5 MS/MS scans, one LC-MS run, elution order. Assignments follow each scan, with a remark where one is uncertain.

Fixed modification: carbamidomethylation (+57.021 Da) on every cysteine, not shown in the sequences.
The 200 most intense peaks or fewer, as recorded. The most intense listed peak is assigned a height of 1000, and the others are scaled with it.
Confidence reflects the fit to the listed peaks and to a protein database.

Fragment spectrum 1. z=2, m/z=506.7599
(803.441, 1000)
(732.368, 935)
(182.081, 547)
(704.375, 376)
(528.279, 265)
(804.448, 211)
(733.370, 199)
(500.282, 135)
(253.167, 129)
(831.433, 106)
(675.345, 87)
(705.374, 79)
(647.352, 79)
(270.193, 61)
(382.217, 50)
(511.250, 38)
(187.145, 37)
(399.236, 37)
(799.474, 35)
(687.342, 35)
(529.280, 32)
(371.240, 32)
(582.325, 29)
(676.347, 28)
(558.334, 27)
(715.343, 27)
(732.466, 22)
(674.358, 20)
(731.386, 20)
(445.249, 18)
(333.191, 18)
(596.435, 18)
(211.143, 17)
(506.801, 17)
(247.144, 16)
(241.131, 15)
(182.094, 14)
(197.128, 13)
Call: LREEFGVY
Reliability: 0.99
What each peak is:
182.081: y1
253.167: b2-17
270.193: b2
371.240: a3
399.236: b3
500.282: a4
511.250: b4-17
528.279: b4
529.280: b4 iso1
647.352: a5
675.345: b5
676.347: b5 iso1
704.375: a6
705.374: a6 iso1
715.343: b6-17
732.368: b6
733.370: b6 iso1
803.441: a7
804.448: a7 iso1
831.433: b7

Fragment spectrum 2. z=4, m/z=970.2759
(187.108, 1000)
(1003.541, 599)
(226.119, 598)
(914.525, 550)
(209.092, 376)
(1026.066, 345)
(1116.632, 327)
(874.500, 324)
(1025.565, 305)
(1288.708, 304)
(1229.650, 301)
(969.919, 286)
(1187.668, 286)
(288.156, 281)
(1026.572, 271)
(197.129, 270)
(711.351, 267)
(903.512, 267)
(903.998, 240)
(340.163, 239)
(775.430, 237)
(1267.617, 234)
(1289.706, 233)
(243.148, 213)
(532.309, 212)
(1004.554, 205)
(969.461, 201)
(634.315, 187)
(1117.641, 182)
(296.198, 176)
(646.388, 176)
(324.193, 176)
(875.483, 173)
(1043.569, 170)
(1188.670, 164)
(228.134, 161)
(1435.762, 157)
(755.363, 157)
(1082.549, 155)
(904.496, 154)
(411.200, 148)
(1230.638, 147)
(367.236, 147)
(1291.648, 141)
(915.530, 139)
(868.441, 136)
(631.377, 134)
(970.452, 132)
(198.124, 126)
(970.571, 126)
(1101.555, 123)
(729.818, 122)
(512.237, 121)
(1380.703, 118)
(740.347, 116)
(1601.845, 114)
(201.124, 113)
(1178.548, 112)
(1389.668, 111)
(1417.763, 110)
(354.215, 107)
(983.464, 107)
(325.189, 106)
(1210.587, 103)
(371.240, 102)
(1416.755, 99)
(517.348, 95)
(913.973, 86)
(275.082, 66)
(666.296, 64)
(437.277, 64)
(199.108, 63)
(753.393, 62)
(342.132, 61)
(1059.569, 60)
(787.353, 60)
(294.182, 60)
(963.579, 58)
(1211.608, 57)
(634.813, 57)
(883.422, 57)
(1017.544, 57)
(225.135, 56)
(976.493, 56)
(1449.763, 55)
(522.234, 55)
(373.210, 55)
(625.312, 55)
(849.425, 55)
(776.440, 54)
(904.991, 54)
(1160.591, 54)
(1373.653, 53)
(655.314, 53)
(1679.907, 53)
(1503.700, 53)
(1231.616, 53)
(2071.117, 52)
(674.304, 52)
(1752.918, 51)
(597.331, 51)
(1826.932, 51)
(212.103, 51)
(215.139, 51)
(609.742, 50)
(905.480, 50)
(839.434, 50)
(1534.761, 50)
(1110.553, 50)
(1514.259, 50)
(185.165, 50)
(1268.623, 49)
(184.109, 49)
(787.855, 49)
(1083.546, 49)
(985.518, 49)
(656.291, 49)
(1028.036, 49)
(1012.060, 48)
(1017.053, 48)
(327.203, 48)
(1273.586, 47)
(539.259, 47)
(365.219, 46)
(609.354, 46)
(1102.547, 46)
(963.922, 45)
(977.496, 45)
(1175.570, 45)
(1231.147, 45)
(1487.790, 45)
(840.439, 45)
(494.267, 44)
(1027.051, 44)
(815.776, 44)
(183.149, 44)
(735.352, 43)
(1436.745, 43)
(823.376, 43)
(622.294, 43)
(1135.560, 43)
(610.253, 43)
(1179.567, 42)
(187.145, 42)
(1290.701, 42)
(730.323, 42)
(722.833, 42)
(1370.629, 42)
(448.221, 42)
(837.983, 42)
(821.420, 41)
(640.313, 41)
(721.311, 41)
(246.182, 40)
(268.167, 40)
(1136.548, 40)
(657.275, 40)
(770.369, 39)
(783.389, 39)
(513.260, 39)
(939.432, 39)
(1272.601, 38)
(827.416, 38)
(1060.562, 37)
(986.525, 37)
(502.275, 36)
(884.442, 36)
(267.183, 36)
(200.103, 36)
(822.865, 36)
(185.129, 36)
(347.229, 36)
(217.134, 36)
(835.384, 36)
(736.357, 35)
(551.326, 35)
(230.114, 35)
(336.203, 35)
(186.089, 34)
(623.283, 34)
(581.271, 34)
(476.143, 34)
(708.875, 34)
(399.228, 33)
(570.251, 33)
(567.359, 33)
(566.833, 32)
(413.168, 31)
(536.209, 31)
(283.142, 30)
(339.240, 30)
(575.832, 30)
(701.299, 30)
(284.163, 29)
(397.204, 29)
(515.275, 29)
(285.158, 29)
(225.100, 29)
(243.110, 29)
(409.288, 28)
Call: NKKPVVALESTIISHGMPFPQNAQTAIEVEETIRK picked at isotope +2
Reliability: 0.90
What each peak is:
225.135: b2-18
226.119: b2-17
243.148: b2
296.198: internal PVV
327.203: b9^3
340.163: internal PQN
354.215: b3-17
367.236: internal PVVA
371.240: b3
411.200: internal PQNA
502.275: y8^2
517.348: y4
539.259: internal PQNAQ
567.359: b5
575.832: b11-17^2
646.388: y5
708.875: y12^2
775.430: y6
776.440: y6 iso1
837.983: b16^2
874.500: y7
903.512: b17^2
905.480: y16-17^2
913.973: y16^2
985.518: y8-18
986.525: y8-18 iso1
1003.541: y8
1017.053: b19-17^2
1025.565: b19^2
1026.066: b19^2 iso1
1026.572: b19^2 iso2
1027.051: y18-18^2
1101.555: y19^2
1116.632: y9
1117.641: y9 iso1
1187.668: y10
1188.670: y10 iso1
1230.638: b23^2
1231.147: b23^2 iso1
1288.708: y11
1289.706: y11 iso1
1290.701: y11 iso2
1380.703: b26^2
1416.755: y12
1417.763: y12 iso1
1487.790: y13
1601.845: y14
1826.932: y16
2071.117: y18

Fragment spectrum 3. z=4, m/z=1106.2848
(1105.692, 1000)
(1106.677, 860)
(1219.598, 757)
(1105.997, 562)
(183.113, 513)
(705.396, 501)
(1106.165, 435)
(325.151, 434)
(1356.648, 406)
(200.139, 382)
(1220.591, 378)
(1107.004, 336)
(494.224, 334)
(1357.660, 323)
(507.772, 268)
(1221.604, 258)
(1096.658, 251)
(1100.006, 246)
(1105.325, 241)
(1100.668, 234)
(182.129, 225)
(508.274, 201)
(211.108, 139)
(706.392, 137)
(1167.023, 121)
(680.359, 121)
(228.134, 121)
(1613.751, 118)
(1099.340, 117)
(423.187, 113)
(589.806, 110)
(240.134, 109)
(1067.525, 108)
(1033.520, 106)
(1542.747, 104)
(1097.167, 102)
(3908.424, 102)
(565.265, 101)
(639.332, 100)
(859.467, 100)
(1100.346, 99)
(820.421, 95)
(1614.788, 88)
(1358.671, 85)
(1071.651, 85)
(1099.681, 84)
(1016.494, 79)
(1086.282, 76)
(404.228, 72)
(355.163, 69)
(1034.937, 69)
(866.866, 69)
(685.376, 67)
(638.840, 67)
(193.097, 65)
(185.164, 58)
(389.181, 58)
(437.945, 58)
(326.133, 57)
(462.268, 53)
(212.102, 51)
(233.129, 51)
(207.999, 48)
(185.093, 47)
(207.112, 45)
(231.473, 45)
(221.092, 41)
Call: QVDPAALTVHYVTALGTDSFSQQMLDAWRGENVDTSLTQR picked at isotope +1
Reliability: 0.20
Could also be: QVDPAALTVHYVTALGTDSFSQ[Deamidated]QMLDAWRGENVDTSLTQR (0.20); QVDPAALTVHYVTALGTDSFSQQ[Deamidated]MLDAWRGENVDTSLTQR (0.15)
The 1 Da shift has two readings: isotope or deamidation.
What each peak is (top candidate):
200.139: a2
211.108: b2-17
228.134: b2
240.134: internal PAA
325.151: b3-18
326.133: b3-17
355.163: internal DPAA
404.228: y3
423.187: b4-17
494.224: b5-17
507.772: b10-18^2
508.274: b10-18^2 iso1
565.265: b6-17
589.806: b11-17^2
638.840: b12-18^2
639.332: b12-17^2
705.396: y6
706.392: y6 iso1
820.421: y7
1016.494: y9-17
1033.520: y9
1219.598: y11
1220.591: y11 iso1
1221.604: y11 iso2
1613.751: y29^2
1614.788: y14-18

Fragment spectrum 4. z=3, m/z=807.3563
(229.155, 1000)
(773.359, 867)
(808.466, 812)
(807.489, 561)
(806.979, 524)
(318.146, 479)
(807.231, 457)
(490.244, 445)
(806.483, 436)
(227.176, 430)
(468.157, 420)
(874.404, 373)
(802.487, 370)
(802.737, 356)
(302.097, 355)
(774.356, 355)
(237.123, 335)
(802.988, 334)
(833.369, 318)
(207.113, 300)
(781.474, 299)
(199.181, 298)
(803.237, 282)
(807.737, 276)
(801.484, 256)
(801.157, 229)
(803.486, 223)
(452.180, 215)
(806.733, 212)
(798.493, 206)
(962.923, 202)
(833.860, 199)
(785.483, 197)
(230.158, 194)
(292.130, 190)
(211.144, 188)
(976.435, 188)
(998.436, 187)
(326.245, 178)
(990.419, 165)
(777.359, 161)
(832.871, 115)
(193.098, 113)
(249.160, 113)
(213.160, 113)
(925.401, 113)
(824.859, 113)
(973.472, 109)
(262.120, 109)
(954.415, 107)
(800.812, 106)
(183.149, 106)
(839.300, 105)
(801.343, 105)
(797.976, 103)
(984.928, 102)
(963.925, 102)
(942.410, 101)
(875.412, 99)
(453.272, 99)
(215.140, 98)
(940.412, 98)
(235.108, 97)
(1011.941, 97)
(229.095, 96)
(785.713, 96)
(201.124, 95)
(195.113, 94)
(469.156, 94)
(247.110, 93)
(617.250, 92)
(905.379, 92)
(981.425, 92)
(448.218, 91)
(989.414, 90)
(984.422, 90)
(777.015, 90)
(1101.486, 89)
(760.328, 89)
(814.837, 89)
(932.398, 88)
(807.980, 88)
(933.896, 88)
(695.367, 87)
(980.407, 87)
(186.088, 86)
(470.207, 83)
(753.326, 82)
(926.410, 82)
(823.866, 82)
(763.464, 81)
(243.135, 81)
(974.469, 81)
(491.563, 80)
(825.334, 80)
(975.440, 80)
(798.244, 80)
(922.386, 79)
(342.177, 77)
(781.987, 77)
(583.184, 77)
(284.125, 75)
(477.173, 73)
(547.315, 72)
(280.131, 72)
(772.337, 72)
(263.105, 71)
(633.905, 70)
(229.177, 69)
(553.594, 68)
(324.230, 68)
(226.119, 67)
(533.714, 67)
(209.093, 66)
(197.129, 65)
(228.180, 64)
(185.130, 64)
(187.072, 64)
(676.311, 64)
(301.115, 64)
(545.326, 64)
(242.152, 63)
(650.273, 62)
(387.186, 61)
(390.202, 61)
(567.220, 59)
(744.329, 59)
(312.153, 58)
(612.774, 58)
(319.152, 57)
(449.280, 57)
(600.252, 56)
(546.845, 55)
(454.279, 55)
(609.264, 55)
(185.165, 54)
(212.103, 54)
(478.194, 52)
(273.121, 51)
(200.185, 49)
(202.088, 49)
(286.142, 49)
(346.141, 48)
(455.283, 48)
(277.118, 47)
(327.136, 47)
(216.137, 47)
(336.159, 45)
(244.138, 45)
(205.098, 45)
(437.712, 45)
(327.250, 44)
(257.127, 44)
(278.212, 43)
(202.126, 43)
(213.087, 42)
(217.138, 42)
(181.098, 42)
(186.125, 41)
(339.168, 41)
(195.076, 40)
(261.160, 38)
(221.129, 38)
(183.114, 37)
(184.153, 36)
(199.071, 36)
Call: DGEVTDFNFSGFEVTPADWER picked at isotope +2
Reliability: 0.75
Could also be: DGEVTDFN[Deamidated]FSGFEVTPADWER picked at isotope +1 (0.10)
The 1 Da shift has two readings: isotope or deamidation.
What each peak is (top candidate):
302.097: b3
387.186: y6^2
437.712: y7^2
490.244: y3
617.250: b6
676.311: y5
773.359: y6
774.356: y6 iso1
874.404: y7
875.412: y7 iso1
973.472: y8
974.469: y8 iso1

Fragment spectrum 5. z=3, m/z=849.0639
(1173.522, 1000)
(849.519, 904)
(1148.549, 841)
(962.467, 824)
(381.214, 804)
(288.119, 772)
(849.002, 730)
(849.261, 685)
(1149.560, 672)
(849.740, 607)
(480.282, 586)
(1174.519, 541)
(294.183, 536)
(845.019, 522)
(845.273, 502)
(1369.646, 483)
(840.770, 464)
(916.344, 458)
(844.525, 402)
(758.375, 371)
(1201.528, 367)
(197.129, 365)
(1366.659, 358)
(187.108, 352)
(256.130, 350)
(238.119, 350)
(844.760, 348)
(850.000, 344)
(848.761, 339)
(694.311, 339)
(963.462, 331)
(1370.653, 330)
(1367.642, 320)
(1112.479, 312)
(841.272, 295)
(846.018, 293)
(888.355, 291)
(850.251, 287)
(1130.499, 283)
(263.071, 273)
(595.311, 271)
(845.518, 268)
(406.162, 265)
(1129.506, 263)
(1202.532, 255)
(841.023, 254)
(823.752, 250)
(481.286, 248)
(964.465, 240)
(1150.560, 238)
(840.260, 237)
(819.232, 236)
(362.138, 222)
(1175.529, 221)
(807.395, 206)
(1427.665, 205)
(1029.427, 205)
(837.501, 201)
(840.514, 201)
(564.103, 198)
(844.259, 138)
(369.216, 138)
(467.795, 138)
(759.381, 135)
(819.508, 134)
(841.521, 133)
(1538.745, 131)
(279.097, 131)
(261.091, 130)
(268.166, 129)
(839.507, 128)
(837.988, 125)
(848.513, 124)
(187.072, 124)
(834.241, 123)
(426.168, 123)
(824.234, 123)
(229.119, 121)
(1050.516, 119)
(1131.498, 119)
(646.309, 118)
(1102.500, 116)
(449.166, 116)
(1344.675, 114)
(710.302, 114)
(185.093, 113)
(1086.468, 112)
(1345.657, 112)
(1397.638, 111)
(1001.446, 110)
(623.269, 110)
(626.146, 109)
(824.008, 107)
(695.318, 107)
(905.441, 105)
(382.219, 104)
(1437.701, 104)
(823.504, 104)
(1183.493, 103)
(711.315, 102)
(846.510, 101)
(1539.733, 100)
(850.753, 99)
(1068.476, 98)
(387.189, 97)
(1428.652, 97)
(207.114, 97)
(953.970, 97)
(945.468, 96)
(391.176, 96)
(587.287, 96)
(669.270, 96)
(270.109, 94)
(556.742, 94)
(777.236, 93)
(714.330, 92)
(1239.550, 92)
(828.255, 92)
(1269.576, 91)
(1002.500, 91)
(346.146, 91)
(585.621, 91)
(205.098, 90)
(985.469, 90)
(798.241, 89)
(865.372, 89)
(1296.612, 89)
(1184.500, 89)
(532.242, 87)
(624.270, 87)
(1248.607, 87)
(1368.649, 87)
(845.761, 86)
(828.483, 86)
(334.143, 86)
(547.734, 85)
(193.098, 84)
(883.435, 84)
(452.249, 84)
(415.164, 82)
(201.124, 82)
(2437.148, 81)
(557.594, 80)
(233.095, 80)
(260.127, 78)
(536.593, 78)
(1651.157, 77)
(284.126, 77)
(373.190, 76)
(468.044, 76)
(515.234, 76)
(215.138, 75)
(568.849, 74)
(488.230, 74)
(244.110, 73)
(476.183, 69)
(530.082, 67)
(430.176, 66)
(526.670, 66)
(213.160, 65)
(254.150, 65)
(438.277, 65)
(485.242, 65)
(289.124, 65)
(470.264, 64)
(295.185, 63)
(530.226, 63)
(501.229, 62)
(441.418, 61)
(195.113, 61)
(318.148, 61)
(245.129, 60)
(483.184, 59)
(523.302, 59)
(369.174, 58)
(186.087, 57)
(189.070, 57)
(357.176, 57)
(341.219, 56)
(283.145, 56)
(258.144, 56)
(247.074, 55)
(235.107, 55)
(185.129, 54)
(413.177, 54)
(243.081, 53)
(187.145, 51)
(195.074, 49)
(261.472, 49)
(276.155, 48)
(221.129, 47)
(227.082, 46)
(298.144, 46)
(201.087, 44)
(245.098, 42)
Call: unidentified

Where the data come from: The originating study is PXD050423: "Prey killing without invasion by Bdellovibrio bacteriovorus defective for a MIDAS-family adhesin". Conditions of this sample: organism: Escherichia coli prey with Bdellovibrio bacteriovorus predator; strain: B. bacteriovorus HD100 Δbd0875 on E. coli S17-1; material: empty bdelloplasts enriched by Percoll gradient; genotype: predator deletion of bd0875 (MIDAS adhesin). Protein cleavage by trypsin. Note that the data were acquired on Q Exactive with HCD fragmentation.